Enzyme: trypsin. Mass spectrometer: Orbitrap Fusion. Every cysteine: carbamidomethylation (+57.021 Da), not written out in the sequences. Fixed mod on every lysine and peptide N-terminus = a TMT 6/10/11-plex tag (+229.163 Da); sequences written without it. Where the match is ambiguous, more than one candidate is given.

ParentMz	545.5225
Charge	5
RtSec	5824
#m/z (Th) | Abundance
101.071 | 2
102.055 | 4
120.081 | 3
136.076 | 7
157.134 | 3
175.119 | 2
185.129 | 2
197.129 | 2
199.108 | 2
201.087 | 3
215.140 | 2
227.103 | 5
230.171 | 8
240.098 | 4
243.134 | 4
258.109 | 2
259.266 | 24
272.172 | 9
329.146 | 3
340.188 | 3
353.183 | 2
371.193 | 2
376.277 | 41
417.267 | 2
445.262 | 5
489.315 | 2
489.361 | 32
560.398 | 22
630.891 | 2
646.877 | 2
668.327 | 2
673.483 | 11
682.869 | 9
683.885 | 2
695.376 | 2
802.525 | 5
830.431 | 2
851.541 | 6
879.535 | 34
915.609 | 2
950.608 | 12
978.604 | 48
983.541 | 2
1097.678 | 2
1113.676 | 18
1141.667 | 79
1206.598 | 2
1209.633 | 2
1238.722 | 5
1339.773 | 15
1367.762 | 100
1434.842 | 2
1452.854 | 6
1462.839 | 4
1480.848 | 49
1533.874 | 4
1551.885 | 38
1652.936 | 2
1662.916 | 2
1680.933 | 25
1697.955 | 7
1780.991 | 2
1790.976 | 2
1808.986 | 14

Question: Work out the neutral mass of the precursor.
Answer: Taking the proton mass 1.00728 off the m/z and then multiplying by 5 gives 2722.576 Da.

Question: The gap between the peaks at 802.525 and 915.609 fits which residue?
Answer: The spacing comes out at 113.084. That corresponds to leucine or isoleucine (L/I), residue mass 113.084.

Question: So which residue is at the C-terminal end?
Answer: Residue: lysine (K).

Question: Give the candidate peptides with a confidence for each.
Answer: YKEVYPELAEQLELAIK (99%)

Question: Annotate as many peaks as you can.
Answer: imm(Q) at 101.071, imm(E) at 102.055, imm(Y) at 136.076, int. LA-CO at 157.134, int. LA at 185.129, int. PE-CO at 199.108, int. AE at 201.087, int. EL-CO at 215.140, int. PE at 227.103, intact tag at 230.171, int. EQ-H2O at 240.098, int. EL at 243.134, int. EQ at 258.109, int. AEQ at 329.146, int. PEL at 340.188, int. EQL-H2O at 353.183, int. EQL at 371.193, y1 at 376.277, y2 at 489.361, y3 at 560.398, int. PELAEQ at 668.327, y4 at 673.483, y5 at 802.525, a3 at 851.541, b3 at 879.535, y6 at 915.609, a4 at 950.608, b4 at 978.604, a5 at 1113.676, b5 at 1141.667, b6 at 1238.722, a7 at 1339.773, b7 at 1367.762, a8 at 1452.854, b8-H2O at 1462.839, b8 at 1480.848, b9-H2O at 1533.874, b9 at 1551.885, a10 at 1652.936, b10-H2O at 1662.916, b10 at 1680.933, a11 at 1780.991, b11-H2O at 1790.976, b11 at 1808.986

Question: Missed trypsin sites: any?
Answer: Cleavage did not occur after K2; the total is 1.